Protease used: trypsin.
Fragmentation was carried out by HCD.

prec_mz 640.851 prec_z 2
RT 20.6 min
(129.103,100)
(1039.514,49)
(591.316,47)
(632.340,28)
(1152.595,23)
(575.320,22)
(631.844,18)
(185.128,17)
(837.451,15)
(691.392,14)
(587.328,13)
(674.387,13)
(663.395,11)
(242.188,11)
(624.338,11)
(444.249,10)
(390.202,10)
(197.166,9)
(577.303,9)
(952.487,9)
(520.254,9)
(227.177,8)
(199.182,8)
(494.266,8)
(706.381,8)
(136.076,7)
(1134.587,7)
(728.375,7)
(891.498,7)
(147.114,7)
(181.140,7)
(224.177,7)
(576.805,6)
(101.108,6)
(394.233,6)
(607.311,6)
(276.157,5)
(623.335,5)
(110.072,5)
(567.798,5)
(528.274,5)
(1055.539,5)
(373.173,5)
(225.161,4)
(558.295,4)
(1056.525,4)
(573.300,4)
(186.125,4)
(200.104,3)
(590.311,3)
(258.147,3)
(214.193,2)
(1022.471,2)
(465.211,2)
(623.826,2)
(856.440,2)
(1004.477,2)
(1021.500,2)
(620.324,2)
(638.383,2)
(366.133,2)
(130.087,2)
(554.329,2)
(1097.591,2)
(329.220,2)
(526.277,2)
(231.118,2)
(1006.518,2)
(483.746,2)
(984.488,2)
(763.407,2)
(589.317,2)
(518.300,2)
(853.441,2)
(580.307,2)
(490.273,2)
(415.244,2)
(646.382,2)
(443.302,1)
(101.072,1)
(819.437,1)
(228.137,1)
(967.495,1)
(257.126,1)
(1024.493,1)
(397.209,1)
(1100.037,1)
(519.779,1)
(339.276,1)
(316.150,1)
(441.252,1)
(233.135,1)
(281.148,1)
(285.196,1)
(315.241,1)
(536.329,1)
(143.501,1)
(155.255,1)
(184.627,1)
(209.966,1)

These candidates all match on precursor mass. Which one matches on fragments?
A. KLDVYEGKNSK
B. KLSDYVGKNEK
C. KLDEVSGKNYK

Candidate B.

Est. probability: 0.99
Identified fragments: {"129.103": "y1-H2O", "1039.514": "y9", "632.340": "precursor-NH3++", "1152.595": "y10", "575.320": "y5", "631.844": "precursor-H2O++", "837.451": "y7", "674.387": "y6", "242.188": "b2", "444.249": "b4", "390.202": "y3", "952.487": "y8", "520.254": "y9++", "494.266": "b9-H2O++", "706.381": "b6", "136.076": "immonium Y", "1134.587": "b10", "891.498": "b8", "147.114": "y1", "224.177": "b2-H2O", "576.805": "y10++", "101.108": "a1", "607.311": "b5", "276.157": "y2", "567.798": "b10++", "373.173": "y3-NH3", "225.161": "b2-NH3", "558.295": "y5-NH3", "186.125": "GK internal", "258.147": "y2-H2O", "214.193": "a2", "1021.500": "y9-H2O", "366.133": "SDY internal", "130.087": "y1-NH3", "329.220": "b3", "763.407": "b7", "518.300": "y4", "819.437": "y7-H2O", "316.150": "LSD internal", "285.196": "VGK internal"}